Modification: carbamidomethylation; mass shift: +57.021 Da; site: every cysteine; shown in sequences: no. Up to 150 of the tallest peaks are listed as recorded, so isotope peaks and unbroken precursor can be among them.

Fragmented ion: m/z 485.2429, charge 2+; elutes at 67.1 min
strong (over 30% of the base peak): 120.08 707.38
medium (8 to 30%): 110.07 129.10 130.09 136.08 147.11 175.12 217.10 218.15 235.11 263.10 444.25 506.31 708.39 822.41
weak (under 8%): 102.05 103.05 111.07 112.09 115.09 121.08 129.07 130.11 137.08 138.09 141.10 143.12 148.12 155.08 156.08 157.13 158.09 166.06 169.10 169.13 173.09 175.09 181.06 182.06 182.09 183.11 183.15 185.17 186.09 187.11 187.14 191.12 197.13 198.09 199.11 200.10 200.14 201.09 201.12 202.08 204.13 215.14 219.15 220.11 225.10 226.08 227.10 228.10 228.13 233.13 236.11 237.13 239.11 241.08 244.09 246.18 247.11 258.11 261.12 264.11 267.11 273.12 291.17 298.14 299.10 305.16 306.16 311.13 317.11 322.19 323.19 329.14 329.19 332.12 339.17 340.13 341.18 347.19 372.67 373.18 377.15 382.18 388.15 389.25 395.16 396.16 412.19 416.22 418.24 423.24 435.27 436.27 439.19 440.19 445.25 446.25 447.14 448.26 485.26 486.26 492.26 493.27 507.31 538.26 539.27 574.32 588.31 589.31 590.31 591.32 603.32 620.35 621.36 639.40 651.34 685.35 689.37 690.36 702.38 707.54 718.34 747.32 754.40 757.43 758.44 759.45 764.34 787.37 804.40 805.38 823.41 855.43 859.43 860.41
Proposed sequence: FDSNALFR (confidence 0.99)
Modified residues: none | Elemental formula: C44H64N12O13 | Mass error: -0.3 ppm | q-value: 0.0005 | Protein: Succinate--CoA ligase [ADP-forming] subunit beta (sucC, Q1LR71) | Protein positions: 218-225 | Precursor neutral mass: 968.471 Da | Peptide ends: one end was not made by the enzyme | Stretches of unproven order: none
Identified fragments: 112.09 = imm(R-NH3), 120.08 = imm(F), 121.08 = imm(F) M+1, 158.09 = y1-NH3, 175.12 = y1, 186.09 = int(NA), 202.08 = int(SN), 235.11 = a2, 236.11 = a2 M+1, 263.10 = b2, 264.11 = b2 M+1, 273.12 = int(SNA), 299.10 = int(DSN-H2O), 305.16 = y2-NH3, 317.11 = int(DSN), 322.19 = y2, 332.12 = b3-H2O, 388.15 = int(DSNA), 418.24 = y3-NH3, 435.27 = y3, 506.31 = y4, 507.31 = y4 M+1, 603.32 = y5-NH3, 620.35 = y5, 621.36 = y5 M+1, 689.37 = y6-H2O, 690.36 = y6-NH3, 707.38 = y6, 708.39 = y6 M+1, 804.40 = y7-H2O, 805.38 = y7-NH3, 822.41 = y7, 823.41 = y7 M+1

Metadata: This one is from Cupriavidus metallidurans CH34. The sample: medium: Tris-buffered mineral salt medium with sodium gluconate. Proteolysis: trypsin. Acquisition: HCD on Orbitrap Exploris 480.